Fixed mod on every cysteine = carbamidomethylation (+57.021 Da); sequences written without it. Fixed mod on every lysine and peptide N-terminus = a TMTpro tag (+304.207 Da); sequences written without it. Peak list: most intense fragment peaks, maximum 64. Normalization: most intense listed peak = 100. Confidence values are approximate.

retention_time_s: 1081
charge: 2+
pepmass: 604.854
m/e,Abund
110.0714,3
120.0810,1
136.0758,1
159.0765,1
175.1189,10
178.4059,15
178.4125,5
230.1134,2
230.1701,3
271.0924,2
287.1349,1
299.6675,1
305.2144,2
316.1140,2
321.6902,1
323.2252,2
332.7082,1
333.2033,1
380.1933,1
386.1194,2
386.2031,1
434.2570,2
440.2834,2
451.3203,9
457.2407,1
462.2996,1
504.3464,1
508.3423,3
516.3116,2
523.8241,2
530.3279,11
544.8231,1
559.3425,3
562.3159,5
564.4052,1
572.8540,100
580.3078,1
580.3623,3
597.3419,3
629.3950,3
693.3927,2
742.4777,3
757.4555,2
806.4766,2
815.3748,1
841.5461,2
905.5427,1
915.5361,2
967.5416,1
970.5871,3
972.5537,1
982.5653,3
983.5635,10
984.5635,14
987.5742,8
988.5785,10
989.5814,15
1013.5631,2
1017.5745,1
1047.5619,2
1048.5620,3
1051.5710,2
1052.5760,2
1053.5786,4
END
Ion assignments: 175.1189 = y1; 287.1349 = y2-NH3; 305.2144 = whole tag; 386.2031 = y3-NH3; 516.3116 = y4; 572.8540 = parent-CH4SO(2+); 580.3078 = b2; 629.3950 = y5; 693.3927 = b3; 742.4777 = b4-CH4SO; 757.4555 = y6; 806.4766 = b4; 841.5461 = b5-CH4SO; 905.5427 = b5; 970.5871 = b6-CH4SO
Peptide candidates:
- M[+15.9949]QILVER - 90%
Mods: oxidation on M1; Calculated mass: 1207.6919 Da; Matched intensity: 44%; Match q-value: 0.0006; From protein: E3 ubiquitin-protein ligase UBR4 (UBR4, Q5T4S7)

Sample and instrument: In terms of species, the sample is from Homo sapiens. Experimental condition: strain: HCT116; material: cell lysate; extract: soluble fraction after 48-58 °C heat gradient; multiplexed treatments: water control, O-acetyl-ADP-ribose, ADP-ribose, nicotinamide, NAD, AMP (1 mM each). The peptides come from proteins digested with trypsin. Instrument: Orbitrap Fusion Lumos; fragmentation: HCD.